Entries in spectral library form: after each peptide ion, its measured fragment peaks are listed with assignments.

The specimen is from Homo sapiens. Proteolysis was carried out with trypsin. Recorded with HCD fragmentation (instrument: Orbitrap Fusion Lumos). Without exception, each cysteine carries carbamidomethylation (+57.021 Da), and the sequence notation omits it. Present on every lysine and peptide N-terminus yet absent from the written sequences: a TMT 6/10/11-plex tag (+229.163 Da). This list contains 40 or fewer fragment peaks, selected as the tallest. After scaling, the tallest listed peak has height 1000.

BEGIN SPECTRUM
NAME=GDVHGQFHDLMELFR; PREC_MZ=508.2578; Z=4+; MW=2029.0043
mass         intensity    label
110.071      674          imm H
120.080      142          imm F
175.119      177          y1+
178.327      147
253.093      100          int. HD
305.161      127          y2-NH3+
305.679      82
319.676      138          b4++
322.187      112          y2+
330.233      86
348.186      86           b5++
356.700      97
360.525      416
361.654      147
369.856      141          b8+++
384.204      89           b2-H2O+
398.219      115
402.219      1000         b2+
408.198      583          b9+++
411.188      164
412.216      390          b6++
435.271      266          y3+
436.561      84
471.753      154
473.292      85           a3+
485.751      225          b7++
501.287      382          b3+
540.282      119
546.303      76           y4-H2O+
564.313      471          y4+
585.240      139
611.793      528          b9++
638.345      80           b4+
695.354      666
696.838      98           y11++
808.436      289          y6+
823.426      83           b6+
923.463      327          y7+
970.492      76           b7+
1060.517     75           y8+
END SPECTRUM
Probability: 99%